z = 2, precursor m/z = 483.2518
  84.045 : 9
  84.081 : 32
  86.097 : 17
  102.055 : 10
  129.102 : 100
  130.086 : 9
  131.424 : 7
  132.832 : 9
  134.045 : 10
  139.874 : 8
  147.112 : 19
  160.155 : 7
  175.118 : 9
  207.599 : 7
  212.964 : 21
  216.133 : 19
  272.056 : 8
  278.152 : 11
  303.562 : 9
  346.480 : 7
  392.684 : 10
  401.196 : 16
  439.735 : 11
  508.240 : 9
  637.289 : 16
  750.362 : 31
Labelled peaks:
y1 147.112
y2 278.152
y4 508.240
y5 637.289
y6 750.362
y7^2 439.735
b2 216.133
y1-H2O 129.102
y1-NH3 130.086
b7-H2O^2 401.196
immonium E-H2O 84.045
immonium K-NH3 84.081
immonium L/I 86.097
immonium E 102.055
Top hit: SKIETEMK [0.90]
Molecular formula: C40H72N10O15S; Monoisotopic mass: 964.4899 Da; Cleavages seen: 6 of 7; Neutral mass: 964.489 Da; Residues the ladder does not order: T5-E6

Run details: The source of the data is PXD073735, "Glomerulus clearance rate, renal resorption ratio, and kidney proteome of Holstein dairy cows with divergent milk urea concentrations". The biological material was derived from Bos taurus. The sample: strain: German Holstein; material: kidney cortex and medulla; medium: total mixed ration, 15% crude protein. Protein digestion was performed with trypsin. Instrument of acquisition: Q Exactive HF.